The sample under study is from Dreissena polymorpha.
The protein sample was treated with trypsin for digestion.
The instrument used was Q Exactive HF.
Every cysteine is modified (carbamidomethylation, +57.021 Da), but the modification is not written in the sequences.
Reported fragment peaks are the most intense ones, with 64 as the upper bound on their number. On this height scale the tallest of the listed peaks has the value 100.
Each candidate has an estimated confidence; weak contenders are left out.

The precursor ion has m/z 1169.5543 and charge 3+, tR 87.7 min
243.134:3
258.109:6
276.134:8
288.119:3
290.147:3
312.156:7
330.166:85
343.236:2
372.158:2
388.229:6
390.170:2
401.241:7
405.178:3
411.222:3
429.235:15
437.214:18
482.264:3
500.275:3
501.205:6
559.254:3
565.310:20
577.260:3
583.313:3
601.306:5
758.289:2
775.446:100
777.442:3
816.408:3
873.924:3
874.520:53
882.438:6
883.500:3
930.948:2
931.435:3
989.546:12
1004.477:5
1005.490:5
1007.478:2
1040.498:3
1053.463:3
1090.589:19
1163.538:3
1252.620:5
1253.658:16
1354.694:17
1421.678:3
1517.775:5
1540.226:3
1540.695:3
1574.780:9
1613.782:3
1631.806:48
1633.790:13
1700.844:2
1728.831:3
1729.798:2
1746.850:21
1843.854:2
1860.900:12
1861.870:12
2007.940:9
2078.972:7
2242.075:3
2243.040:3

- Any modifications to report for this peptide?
  Yes, as follows: oxidation on M11 and deamidation on N16.

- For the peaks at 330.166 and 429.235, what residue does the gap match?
  The residue matching the gap of 99.069 is valine (V), residue mass 99.068.

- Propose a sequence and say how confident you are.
  SELVATFQELM(+15.99)YAFNN(+0.98)GGYTYTDVPIKFDR
How sure: 99%
Competing matches: nothing close

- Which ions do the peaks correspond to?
  243.134 int(EL), 258.109 int(QE), 276.134 int(FQ), 290.147 y2, 312.156 b3-H2O, 330.166 b3, 372.158 int(ELM(+15.99)-H2O), 388.229 y6^2+, 390.170 int(ELM(+15.99)), 401.241 a4, 405.178 int(FQE), 411.222 b4-H2O, 429.235 b4, 437.214 y3, 482.264 b5-H2O, 500.275 b5, 565.310 y4, 583.313 b6-H2O, 775.446 y6, 816.408 y14^2+, 873.924 y15^2+, 874.520 y7, 930.948 y16^2+, 989.546 y8, 1004.477 y17^2+, 1005.490 b9, 1090.589 y9, 1163.538 prec-H2O^3+, 1253.658 y10, 1354.694 y11, 1517.775 y12, 1574.780 y13, 1613.782 y14-H2O, 1631.806 y14, 1728.831 y15-H2O, 1729.798 y15-NH3, 1746.850 y15, 1843.854 y16-NH3, 1860.900 y16, 2007.940 y17, 2078.972 y18, 2242.075 y19

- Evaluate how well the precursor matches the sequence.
  The computed m/z is 1169.5535; the error is therefore +0.7 ppm.

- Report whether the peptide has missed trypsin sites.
  Missed cleavage count: 1; located after K27.

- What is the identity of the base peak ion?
  It is y6 at m/z 775.446: the last 6 residues (PIKFDR), charge 1+.